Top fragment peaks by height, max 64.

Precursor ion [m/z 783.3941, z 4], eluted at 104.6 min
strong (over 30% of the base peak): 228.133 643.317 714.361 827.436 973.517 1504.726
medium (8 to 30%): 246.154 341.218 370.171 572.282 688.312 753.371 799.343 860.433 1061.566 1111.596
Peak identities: 246.15: y2 | 572.28: y4 | 643.32: y5 | 714.36: y6 | 827.44: y7 | 1111.60: y10 | 228.13: int(NI) | 341.22: int(NIL) | 370.17: int(PTGN)
Potential peptides:
1. SGDIKNGDRVNFTVPTGNFGNILAAYYAR (prob. 0.60)
2. anything else (prob. 0.40)

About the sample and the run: Species sampled: Streptococcus mutans serotype C. Conditions of this sample: material: cytoplasmic membrane; medium: Terleckyj defined medium; genotype: sfp deletion. The proteins underwent trypsin digestion. The instrument was Q Exactive HF.